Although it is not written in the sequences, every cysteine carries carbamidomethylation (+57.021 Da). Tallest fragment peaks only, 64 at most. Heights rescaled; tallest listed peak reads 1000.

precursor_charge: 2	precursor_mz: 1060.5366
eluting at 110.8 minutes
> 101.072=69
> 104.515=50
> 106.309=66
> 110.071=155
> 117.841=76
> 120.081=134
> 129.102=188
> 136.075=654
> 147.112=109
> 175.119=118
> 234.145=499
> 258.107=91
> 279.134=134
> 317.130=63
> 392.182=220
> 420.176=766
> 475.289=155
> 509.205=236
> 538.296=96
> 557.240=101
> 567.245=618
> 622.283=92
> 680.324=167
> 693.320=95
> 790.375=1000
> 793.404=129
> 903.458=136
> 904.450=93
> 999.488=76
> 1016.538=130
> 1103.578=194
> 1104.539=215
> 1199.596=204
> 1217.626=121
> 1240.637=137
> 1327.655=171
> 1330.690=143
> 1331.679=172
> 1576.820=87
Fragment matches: 147.112 y1, 234.145 y2, 509.205 y4, 622.283 y5, 693.320 y6, 790.375 y7, 903.458 y8, 1016.538 y9, 1103.578 y10, 1240.637 y11, 1327.655 y12, 420.176 b3, 567.245 b4, 680.324 b5, 793.404 b6, 1104.539 b9, 1217.626 b10, 1330.690 b11, 129.102 y1-H2O, 999.488 b8-H2O, 1199.596 b10-H2O, 392.182 a3, 557.240 internal PALCD, 110.071 immonium H, 120.081 immonium F, 136.075 immonium Y
Assignment: [Formyl]-LDYFLLSHSLLPALCDSK 0.90
Formula: C97H150N22O29S | Monoisotopic mass: 2119.0660 Da | Bonds covered: 14 of 17 | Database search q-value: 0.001 | Taxon: Homo sapiens | Order not fixed by the main ion series: L1-Y3, C15-D16

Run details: Derived from Homo sapiens. Experimental condition: strain: VCaP; material: prostate cancer cell line. Digestion protease: trypsin. Instrument used: Q Exactive Plus. Fragmentation used: HCD.